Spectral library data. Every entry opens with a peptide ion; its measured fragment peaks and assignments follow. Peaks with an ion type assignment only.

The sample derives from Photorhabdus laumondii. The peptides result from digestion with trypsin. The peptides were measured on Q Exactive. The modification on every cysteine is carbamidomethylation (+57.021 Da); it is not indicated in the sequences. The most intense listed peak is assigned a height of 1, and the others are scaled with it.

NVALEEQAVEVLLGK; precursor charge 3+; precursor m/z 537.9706
peak 129.103 0.09 (y1-18)
peak 130.087 0.04 (y1-17)
peak 143.118 0.08 (internal VA-28)
peak 147.113 0.09 (y1)
peak 157.134 0.22 (internal AL-28)
peak 171.113 0.05 (internal VA)
peak 185.129 0.19 (internal AL)
peak 186.124 1.00 (a2)
peak 187.108 0.02 (y2-17)
peak 200.103 0.02 (internal QA)
peak 201.124 0.10 (internal VE-28)
peak 204.135 0.41 (y2)
peak 213.160 0.04 (internal VL)
peak 214.119 0.49 (b2)
peak 215.140 0.05 (internal LE-28)
peak 229.119 0.19 (internal VE)
peak 240.098 0.08 (internal EQ-18)
peak 241.082 0.09 (internal EE-18)
peak 243.134 0.07 (internal LE)
peak 257.161 0.03 (a3)
peak 258.109 0.07 (internal EQ)
peak 259.092 0.06 (internal EE)
peak 268.129 0.02 (b3-17)
peak 282.145 0.02 (internal AVE-18)
peak 285.156 0.35 (b3)
peak 300.156 0.05 (internal AVE)
peak 314.171 0.09 (internal ALE)
peak 317.219 0.40 (y3)
peak 324.192 0.05 (internal EVL-18)
peak 328.187 0.10 (internal VEV)
peak 342.203 0.13 (internal EVL)
peak 369.141 0.08 (internal EEQ-18)
peak 372.179 0.04 (internal LEE)
peak 379.245 0.05 (y7(2+))
peak 387.151 0.05 (internal EEQ)
peak 398.240 0.16 (b4)
peak 399.224 0.08 (internal AVEV)
peak 413.237 0.02 (internal VALE)
peak 428.213 0.04 (internal EQAV)
peak 430.303 0.27 (y4)
peak 441.276 0.05 (internal VEVL)
peak 443.214 0.06 (internal ALEE)
peak 455.287 0.06 (internal EVLL)
peak 458.188 0.04 (internal EEQA)
peak 469.788 0.07 (y9-18(2+))
peak 499.292 0.03 (a5)
peak 500.235 0.03 (internal LEEQ)
peak 509.272 0.02 (b5-18)
peak 510.260 0.05 (b5-17)
peak 527.283 0.19 (b5)
peak 529.372 0.30 (y5)
peak 628.327 0.02 (a6)
peak 638.314 0.02 (b6-18)
peak 639.299 0.04 (b6-17)
peak 640.404 0.09 (y6-18)
peak 656.326 0.13 (b6)
peak 658.414 0.75 (y6)
peak 757.483 0.45 (y7)
peak 767.358 0.04 (b7-17)
peak 784.383 0.10 (b7)
peak 828.520 0.36 (y8)
peak 838.396 0.06 (b8-17)
peak 855.422 0.12 (b8)
peak 939.554 0.05 (y9-17)
peak 956.577 0.06 (y9)
peak 1083.541 0.02 (b10)
peak 1085.623 0.07 (y10)
peak 1214.672 0.05 (y11)
peak 1215.658 0.02 (y11+i)
Estimated confidence: 0.99

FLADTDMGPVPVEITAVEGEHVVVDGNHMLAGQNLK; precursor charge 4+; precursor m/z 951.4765
peak 261.160 0.60 (b2)
peak 286.121 0.06 (internal MGP)
peak 288.119 0.08 (internal ADT)
peak 300.156 0.05 (internal LAD)
peak 326.171 0.44 (internal PVE)
peak 332.110 0.09 (internal DTD)
peak 332.197 0.15 (b3)
peak 374.240 0.05 (y3)
peak 385.190 0.07 (internal MGPV)
peak 403.147 0.14 (internal ADTD)
peak 439.255 0.17 (internal PVEI)
peak 447.223 0.17 (b4)
peak 522.291 0.09 (internal PVPVE)
peak 530.260 0.05 (b5-18)
peak 540.303 0.09 (internal PVEIT)
peak 548.272 0.09 (b5)
peak 559.319 0.14 (y5)
peak 591.807 0.11 (y11(2+))
peak 611.341 0.09 (internal PVEITA)
peak 630.357 0.17 (y6)
peak 645.288 0.10 (b6-18)
peak 663.300 0.23 (b6)
peak 743.440 0.19 (y7)
peak 748.390 0.05 (y14(2+))
peak 748.892 0.05 (y14(2+)+i)
peak 776.322 0.05 (b7-18)
peak 794.334 0.13 (b7)
peak 797.923 0.06 (y15(2+))
peak 833.346 0.08 (b8-18)
peak 851.360 0.16 (b8)
peak 854.099 0.07 (y24(3+))
peak 866.450 0.08 (y16(2+))
peak 874.480 0.12 (y8)
peak 919.477 0.72 (y26(3+))
peak 959.483 0.19 (y18(2+))
peak 984.856 0.06 (y28(3+))
peak 1003.861 0.08 (y29(3+))
peak 1004.191 0.16 (y29(3+)+i)
peak 1011.540 0.06 (y9)
peak 1015.499 0.08 (y19-17(2+))
peak 1024.007 0.26 (y19(2+))
peak 1029.474 0.08 (b10-18)
peak 1047.487 0.21 (b10)
peak 1065.035 0.05 (y20-17(2+))
peak 1073.541 0.25 (y20(2+))
peak 1109.060 0.25 (y21(2+))
peak 1151.073 0.07 (y22-17(2+))
peak 1159.583 0.48 (y22(2+))
peak 1182.607 0.23 (y11)
peak 1207.609 0.05 (y23-17(2+))
peak 1216.130 0.22 (y23(2+))
peak 1272.146 0.07 (y24-17(2+))
peak 1280.653 0.28 (y24(2+))
peak 1297.635 0.14 (y12)
peak 1330.189 0.08 (y25(2+))
peak 1369.705 0.08 (y26-18(2+))
peak 1370.202 0.15 (y26-17(2+))
peak 1378.706 1.00 (y26(2+))
peak 1396.707 0.13 (y13)
peak 1476.769 0.07 (y28(2+))
peak 1495.769 0.14 (y14)
peak 1496.769 0.14 (y29-17(2+))
peak 1505.280 0.06 (y29(2+))
peak 1594.856 0.05 (y15)
Estimated confidence: 0.99

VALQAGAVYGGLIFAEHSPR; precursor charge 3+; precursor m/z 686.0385
peak 143.118 0.43 (a2)
peak 157.134 0.12 (internal AL-28)
peak 171.113 0.80 (b2)
peak 175.119 0.10 (y1)
peak 185.129 0.11 (internal AL)
peak 200.103 0.36 (internal QA)
peak 228.135 0.26 (internal GAV)
peak 242.150 0.62 (internal LQ)
peak 257.124 0.09 (internal QAG)
peak 272.172 0.22 (y2)
peak 278.114 0.08 (internal YGG)
peak 284.197 0.27 (b3)
peak 299.172 0.26 (internal AGAV)
peak 313.188 0.38 (internal ALQ)
peak 328.161 0.13 (internal QAGA)
peak 359.204 0.28 (y3)
peak 370.210 0.08 (internal LQAG)
peak 384.222 0.13 (internal ALQA)
peak 391.198 0.13 (internal GAVY)
peak 412.259 0.13 (b4)
peak 422.209 0.12 (y7(2+))
peak 478.751 0.11 (y8(2+))
peak 483.292 0.11 (b5)
peak 496.263 0.33 (y4)
peak 563.805 0.11 (y10(2+))
peak 592.315 0.31 (y11(2+))
peak 625.305 0.26 (y5)
peak 673.846 0.67 (y12(2+))
peak 696.343 0.47 (y6)
peak 723.380 0.28 (y13(2+))
peak 758.903 0.08 (y14(2+))
peak 787.411 0.49 (y15(2+))
peak 822.928 0.50 (y16(2+))
peak 843.411 1.00 (y7)
peak 877.954 0.16 (y17-18(2+))
peak 878.448 0.34 (y17-17(2+))
peak 886.960 0.13 (y17(2+))
peak 956.496 0.56 (y8)
peak 1069.582 0.12 (y9)
peak 1126.602 0.28 (y10)
peak 1183.623 0.84 (y11)
peak 1346.687 0.70 (y12)
peak 1445.753 0.11 (y13)
Estimated confidence: 0.99

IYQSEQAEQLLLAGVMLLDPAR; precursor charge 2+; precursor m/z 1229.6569
peak 175.119 0.09 (y1)
peak 198.087 0.02 (internal QS-18)
peak 216.098 0.03 (internal QS)
peak 249.160 0.09 (a2)
peak 258.109 0.02 (internal EQ)
peak 277.155 0.08 (b2)
peak 292.129 0.09 (internal YQ)
peak 326.182 0.03 (y3-17)
peak 327.130 0.03 (internal QSE-18)
peak 329.147 0.04 (internal EQA)
peak 343.209 1.00 (y3)
peak 345.141 0.09 (internal QSE)
peak 379.161 0.02 (internal YQS)
peak 405.214 0.13 (b3)
peak 416.178 0.05 (internal SEQA)
peak 442.231 0.02 (internal AEQL)
peak 457.206 0.02 (internal QAEQ)
peak 458.236 0.24 (y4)
peak 473.201 0.04 (internal QSEQ)
peak 492.247 0.04 (b4)
peak 508.206 0.03 (internal YQSE)
peak 571.321 0.11 (y5)
peak 593.290 0.02 (a5)
peak 603.275 0.05 (b5-18)
peak 621.290 0.05 (b5)
peak 684.405 0.16 (y6)
peak 731.334 0.03 (b6-18)
peak 732.328 0.03 (b6-17)
peak 749.347 0.09 (b6)
peak 802.372 0.04 (b7-18)
peak 803.365 0.04 (b7-17)
peak 815.444 0.27 (y7)
peak 820.384 0.11 (b7)
peak 931.412 0.03 (b8-18)
peak 949.425 0.09 (b8)
peak 971.535 0.68 (y9)
peak 1042.574 0.63 (y10)
peak 1059.476 0.03 (b9-18)
peak 1060.469 0.04 (b9-17)
peak 1077.484 0.14 (b9)
peak 1155.658 0.51 (y11)
peak 1172.560 0.05 (b10-18)
peak 1173.549 0.06 (b10-17)
peak 1190.571 0.21 (b10)
peak 1220.655 0.02 (parent-18(2+))
peak 1221.156 0.04 (parent-18(2+)+i)
peak 1268.742 0.45 (y12)
peak 1285.645 0.03 (b11-18)
peak 1286.643 0.04 (b11-18+i)
peak 1303.657 0.10 (b11)
peak 1381.828 0.25 (y13)
peak 1416.749 0.04 (b12)
peak 1487.775 0.02 (b13)
peak 1492.861 0.04 (y14-17)
peak 1509.884 0.23 (y14)
peak 1620.906 0.02 (y15-18)
peak 1638.930 0.25 (y15)
peak 1692.932 0.02 (y16-17)
peak 1709.968 0.24 (y16)
peak 1821.004 0.05 (y17-17)
peak 1838.024 0.12 (y17)
peak 2054.112 0.09 (y19)
Estimated confidence: 0.99

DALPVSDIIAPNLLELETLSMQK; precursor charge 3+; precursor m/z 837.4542
peak 187.072 0.71 (b2)
peak 197.129 0.21 (internal PV)
peak 199.181 0.05 (internal II-28)
peak 212.103 0.48 (internal PN)
peak 215.139 0.12 (internal TL)
peak 227.175 0.06 (internal II)
peak 243.134 0.19 (internal LE)
peak 257.161 0.11 (y2-18)
peak 258.145 0.19 (y2-17)
peak 260.107 0.06 (internal MQ)
peak 272.160 0.09 (a3)
peak 275.172 0.22 (y2)
peak 283.141 0.08 (internal APN)
peak 284.161 0.19 (internal PVS)
peak 300.156 0.41 (b3)
peak 316.151 0.13 (internal SDI)
peak 325.188 0.39 (internal PNL)
peak 342.201 0.05 (internal DII)
peak 356.218 0.05 (internal LLE)
peak 396.226 0.11 (internal IAPN)
peak 397.206 0.11 (b4)
peak 399.188 0.70 (internal PVSD)
peak 406.212 0.31 (y3)
peak 429.234 0.08 (internal SDII)
peak 438.272 0.13 (internal PNLL)
peak 493.244 0.97 (y4)
peak 496.279 0.09 (b5)
peak 512.272 0.58 (internal PVSDI)
peak 567.319 0.36 (internal PNLLE)
peak 568.314 0.11 (internal PNLLE+i)
peak 583.309 0.19 (b6)
peak 606.329 0.29 (y5)
peak 625.357 0.54 (internal PVSDII)
peak 707.376 0.62 (y6)
peak 749.402 0.05 (y13-18(2+))
peak 749.899 0.06 (y13-17(2+))
peak 758.409 0.25 (y13(2+))
peak 783.426 0.06 (a8)
peak 793.412 0.08 (b8-18)
peak 793.932 0.05 (y14(2+))
peak 811.420 0.36 (b8)
peak 818.406 0.11 (y7-18)
peak 819.396 0.06 (y7-17)
peak 924.503 0.21 (b9)
peak 931.496 0.06 (y8-18)
peak 932.483 0.05 (y8-17)
peak 949.504 0.80 (y8)
peak 977.529 0.05 (b10-18)
peak 995.541 0.26 (b10)
peak 1060.534 0.16 (y9-18)
peak 1078.546 1.00 (y9)
peak 1191.631 0.54 (y10)
peak 1206.636 0.07 (b12)
peak 1304.716 0.11 (y11)
peak 1319.720 0.07 (b13)
peak 1418.756 0.08 (y12)
peak 1498.792 0.07 (y13-17)
peak 1515.812 0.58 (y13)
peak 1586.852 0.27 (y14)
peak 1699.937 0.12 (y15)
Estimated confidence: 0.99

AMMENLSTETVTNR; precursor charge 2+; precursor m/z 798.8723
peak 175.090 0.22 (a2)
peak 175.119 0.07 (y1)
peak 200.140 0.03 (internal NL-28)
peak 203.085 0.34 (b2)
peak 226.083 0.01 (internal EN-18)
peak 228.135 0.04 (internal NL)
peak 233.096 0.05 (internal ME-28)
peak 235.094 0.02 (internal MM-28)
peak 244.093 0.05 (internal EN)
peak 261.090 0.16 (internal ME)
peak 263.090 0.02 (internal MM)
peak 271.148 0.02 (y2-18)
peak 289.162 0.06 (y2)
peak 334.126 0.10 (b3)
peak 339.166 0.02 (internal ENL-18)
peak 357.178 0.02 (internal ENL)
peak 373.184 0.02 (y3-17)
peak 375.134 0.16 (internal MEN)
peak 390.210 0.19 (y3)
peak 392.130 0.05 (internal MME)
peak 435.173 0.03 (a4)
peak 463.168 0.05 (b4)
peak 488.218 0.05 (internal MENL)
peak 489.280 0.08 (y4)
peak 506.177 0.02 (internal MMEN)
peak 560.185 0.10 (b5-17)
peak 577.210 0.05 (b5)
peak 590.327 0.18 (y5)
peak 662.297 0.02 (a6)
peak 673.268 0.04 (b6-17)
peak 689.326 0.01 (y12-17(2+))
peak 690.295 0.09 (b6)
peak 719.365 0.15 (y6)
peak 760.302 0.02 (b7-17)
peak 790.362 0.03 (parent-17(2+))
peak 802.409 0.02 (y7-18)
peak 820.417 0.31 (y7)
peak 889.438 0.05 (y8-18)
peak 890.420 0.03 (y8-17)
peak 907.449 1.00 (y8)
peak 1002.514 0.01 (y9-18)
peak 1020.533 0.26 (y9)
peak 1116.567 0.02 (y10-18)
peak 1117.552 0.04 (y10-17)
peak 1134.576 0.33 (y10)
peak 1245.609 0.03 (y11-18)
peak 1246.598 0.04 (y11-17)
peak 1263.620 0.21 (y11)
peak 1377.637 0.02 (y12-17)
peak 1394.661 0.11 (y12)
Estimated confidence: 0.99